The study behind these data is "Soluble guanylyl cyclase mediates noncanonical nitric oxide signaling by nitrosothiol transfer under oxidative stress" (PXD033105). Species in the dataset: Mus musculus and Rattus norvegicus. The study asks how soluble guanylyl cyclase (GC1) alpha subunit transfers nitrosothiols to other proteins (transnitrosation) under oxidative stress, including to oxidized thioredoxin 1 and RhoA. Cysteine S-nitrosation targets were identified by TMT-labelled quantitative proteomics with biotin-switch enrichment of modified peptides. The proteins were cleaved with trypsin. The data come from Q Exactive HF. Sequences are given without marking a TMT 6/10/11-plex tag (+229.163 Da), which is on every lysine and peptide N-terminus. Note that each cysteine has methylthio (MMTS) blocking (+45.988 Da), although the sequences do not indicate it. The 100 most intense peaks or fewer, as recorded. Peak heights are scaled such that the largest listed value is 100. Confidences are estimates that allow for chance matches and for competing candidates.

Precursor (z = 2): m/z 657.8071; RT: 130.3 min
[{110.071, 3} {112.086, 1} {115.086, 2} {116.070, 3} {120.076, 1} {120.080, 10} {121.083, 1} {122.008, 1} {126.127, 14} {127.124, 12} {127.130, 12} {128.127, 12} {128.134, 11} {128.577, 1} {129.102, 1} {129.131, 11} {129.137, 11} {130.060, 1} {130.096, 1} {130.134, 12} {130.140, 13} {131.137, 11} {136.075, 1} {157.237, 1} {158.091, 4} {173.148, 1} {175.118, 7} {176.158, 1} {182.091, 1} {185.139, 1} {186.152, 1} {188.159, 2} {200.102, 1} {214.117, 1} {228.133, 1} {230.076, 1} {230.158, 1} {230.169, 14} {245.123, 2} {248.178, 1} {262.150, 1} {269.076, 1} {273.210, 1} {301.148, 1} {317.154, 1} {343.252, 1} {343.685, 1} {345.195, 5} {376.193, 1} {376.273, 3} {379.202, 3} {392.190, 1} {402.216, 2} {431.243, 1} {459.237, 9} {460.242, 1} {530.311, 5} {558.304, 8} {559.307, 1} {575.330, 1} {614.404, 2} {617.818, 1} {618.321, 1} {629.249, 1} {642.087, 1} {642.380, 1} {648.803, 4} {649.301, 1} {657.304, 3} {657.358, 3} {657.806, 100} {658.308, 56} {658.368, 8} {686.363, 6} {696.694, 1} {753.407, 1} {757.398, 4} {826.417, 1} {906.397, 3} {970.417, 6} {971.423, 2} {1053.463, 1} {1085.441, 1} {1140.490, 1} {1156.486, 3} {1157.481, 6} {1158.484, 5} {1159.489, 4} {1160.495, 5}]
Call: DGGVQACFSR
Estimated confidence: 99%
Precursor error: -4.8 ppm
Intensity explained: 84%
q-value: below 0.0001
Precursor neutral mass: 1313.600 Da
Order not shown by the fragments: none
Matched peaks:
- imm(R-NH3), 112.09
- imm(F), 120.08
- imm(F) isotope, 121.08
- reporter ion, 126.13
- reporter ion, 127.12
- reporter ion, 127.13
- reporter ion, 128.13
- reporter ion, 128.13
- reporter ion, 129.13
- reporter ion, 129.14
- reporter ion, 130.13
- reporter ion, 130.14
- reporter ion, 131.14
- y1-NH3, 158.09
- y1, 175.12
- QA internal, 200.10
- GGV internal, 214.12
- VQ internal, 228.13
- cleaved tag, 230.17
- y2-NH3, 245.12
- y2, 262.15
- b1, 345.20
- y3-NH3, 392.19
- b2, 402.22
- a3, 431.24
- b3, 459.24
- b3 isotope, 460.24
- a4, 530.31
- b4, 558.30
- b4 isotope, 559.31
- y5, 629.25
- p-H2O++, 648.80
- p-H2O++ isotope, 649.30
- p++, 657.81
- p++ isotope, 658.31
- a5, 658.37
- b5, 686.36
- b6, 757.40
- b7, 906.40
- y9, 970.42
- y9 isotope, 971.42
- b8, 1053.46
- b9, 1140.49